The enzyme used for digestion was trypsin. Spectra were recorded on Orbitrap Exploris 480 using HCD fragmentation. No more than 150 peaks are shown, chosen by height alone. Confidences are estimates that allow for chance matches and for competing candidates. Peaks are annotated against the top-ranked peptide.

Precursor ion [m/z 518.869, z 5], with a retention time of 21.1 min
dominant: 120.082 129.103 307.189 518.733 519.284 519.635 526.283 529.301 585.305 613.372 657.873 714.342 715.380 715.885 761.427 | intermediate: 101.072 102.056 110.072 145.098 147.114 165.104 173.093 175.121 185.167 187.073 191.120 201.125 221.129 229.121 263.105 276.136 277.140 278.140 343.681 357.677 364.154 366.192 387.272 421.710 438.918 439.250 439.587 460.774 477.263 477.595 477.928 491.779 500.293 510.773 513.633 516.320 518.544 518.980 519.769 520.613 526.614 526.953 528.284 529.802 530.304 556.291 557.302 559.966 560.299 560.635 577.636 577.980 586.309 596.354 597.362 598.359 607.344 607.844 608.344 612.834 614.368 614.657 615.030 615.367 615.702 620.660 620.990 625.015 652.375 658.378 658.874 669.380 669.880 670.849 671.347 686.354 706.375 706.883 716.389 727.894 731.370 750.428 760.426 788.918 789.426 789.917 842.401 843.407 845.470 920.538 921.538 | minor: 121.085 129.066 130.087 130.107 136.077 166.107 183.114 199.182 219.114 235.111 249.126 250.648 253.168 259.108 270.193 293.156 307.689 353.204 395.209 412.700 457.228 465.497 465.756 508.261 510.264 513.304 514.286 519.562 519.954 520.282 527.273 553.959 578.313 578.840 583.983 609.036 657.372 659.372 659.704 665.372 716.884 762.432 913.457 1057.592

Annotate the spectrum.
175.121 → y1 +R
387.272 → y3 +LV
516.320 → y4 +E
613.372 → y5 +P
307.189 → y5(2+)
750.428 → y6 +H
920.538 → y8 +GL
460.774 → y8(2+)
1057.592 → y9 +H
529.301 → y9(2+)
353.204 → y9(3+)
578.840 → y10(2+) +V
607.344 → y11(2+) +G
657.873 → y12(2+) +T
438.918 → y12(3+)
715.380 → y13(2+) +D
477.263 → y13(3+)
788.918 → y14(2+) +F
526.283 → y14(3+)
559.966 → y15(3+) +T
731.370 → y20(3+)
270.193 → b2 +IR
528.284 → b4 +EE
585.305 → b5 +G
293.156 → b5(2+)
714.342 → b6 +E
357.677 → b6(2+)
842.401 → b7 +Q
421.710 → b7(2+)
913.457 → b8 +A
457.228 → b8(2+)
596.354 → y5-17
706.375 → y13-18(2+)
253.168 → b2-17
191.120 → b3-18(2+)
510.264 → b4-18
412.700 → b7-18(2+)
686.354 → a6
145.098 → int. AT-28
173.093 → int. AT
187.073 → int. EG
221.129 → int. TF-28
235.111 → int. FD-28
249.126 → int. TF
263.105 → int. FD
364.154 → int. TFD
395.209 → int. TGVH
101.072 → imm. Q
102.056 → imm. E
110.072 → imm. H
120.082 → imm. F
121.085 → imm. F isotope
307.689 → y5(2+) isotope
439.250 → y12(3+) isotope
439.587 → y12(3+) 2nd isotope
477.595 → y13(3+) isotope
477.928 → y13(3+) 2nd isotope
526.614 → y14(3+) isotope
526.953 → y14(3+) 2nd isotope
529.802 → y9(2+) isotope
530.304 → y9(2+) 2nd isotope
560.299 → y15(3+) isotope
560.635 → y15(3+) 2nd isotope
586.309 → b5 isotope
607.844 → y11(2+) isotope
608.344 → y11(2+) 2nd isotope
658.378 → y12(2+) isotope
658.874 → y12(2+) 2nd isotope
659.372 → y12(2+) 3rd isotope
706.883 → y13-18(2+) isotope
715.885 → y13(2+) isotope
716.389 → y13(2+) 2nd isotope
716.884 → y13(2+) 3rd isotope
789.426 → y14(2+) isotope
843.407 → b7 isotope
921.538 → y8 isotope

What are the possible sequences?
IREEGEQATFDTGVHGLHPELVR
Probability: 99%

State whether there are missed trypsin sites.
The enzyme failed to cut after R2, giving a count of 1.

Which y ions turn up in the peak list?
y1, y3, y4, y5, y6, y8, y9, y10, y11, y12, y13, y14, y15 and y20.